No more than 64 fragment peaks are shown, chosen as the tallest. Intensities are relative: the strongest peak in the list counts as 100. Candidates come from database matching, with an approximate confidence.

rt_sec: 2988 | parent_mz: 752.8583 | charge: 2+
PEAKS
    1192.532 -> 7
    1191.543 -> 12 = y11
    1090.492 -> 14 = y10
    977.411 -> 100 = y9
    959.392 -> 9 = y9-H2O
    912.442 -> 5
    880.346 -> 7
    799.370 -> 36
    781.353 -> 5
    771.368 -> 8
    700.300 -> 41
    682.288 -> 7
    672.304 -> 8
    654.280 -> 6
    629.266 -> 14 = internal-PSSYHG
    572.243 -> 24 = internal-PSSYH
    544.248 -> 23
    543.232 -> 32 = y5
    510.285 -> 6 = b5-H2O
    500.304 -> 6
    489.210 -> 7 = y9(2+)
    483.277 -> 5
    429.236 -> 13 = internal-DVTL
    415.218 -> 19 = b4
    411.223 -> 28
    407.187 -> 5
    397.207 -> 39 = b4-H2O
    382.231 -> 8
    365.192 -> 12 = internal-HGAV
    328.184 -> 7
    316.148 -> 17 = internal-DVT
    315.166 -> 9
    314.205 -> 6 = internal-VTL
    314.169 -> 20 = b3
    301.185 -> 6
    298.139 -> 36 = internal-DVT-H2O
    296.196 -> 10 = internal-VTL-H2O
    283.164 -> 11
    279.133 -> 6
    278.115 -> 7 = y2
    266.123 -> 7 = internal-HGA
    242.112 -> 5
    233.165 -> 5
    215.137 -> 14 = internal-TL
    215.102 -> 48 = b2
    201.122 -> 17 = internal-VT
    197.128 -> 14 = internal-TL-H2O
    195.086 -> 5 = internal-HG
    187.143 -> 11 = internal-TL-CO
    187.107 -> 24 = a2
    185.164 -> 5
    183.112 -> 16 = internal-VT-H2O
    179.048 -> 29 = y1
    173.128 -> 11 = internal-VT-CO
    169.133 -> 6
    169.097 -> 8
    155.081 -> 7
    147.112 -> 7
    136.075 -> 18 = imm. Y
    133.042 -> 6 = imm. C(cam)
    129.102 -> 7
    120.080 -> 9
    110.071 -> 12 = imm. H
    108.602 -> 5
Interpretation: VDVTLPSSYHGAVC(+57.02)
Assignment confidence: 0.99
Modified residues: carbamidomethylation on C14
Precursor error: -0.5 ppm
Share of listed intensity explained: 67%
Bonds covered: 7 of 13
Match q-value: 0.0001
Species: Homo sapiens

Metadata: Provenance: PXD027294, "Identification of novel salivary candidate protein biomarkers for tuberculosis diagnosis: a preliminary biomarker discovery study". The sample derives from Homo sapiens. Sample details: material: saliva. Protein cleavage by trypsin. Fragmentation by HCD; spectra measured on Q Exactive.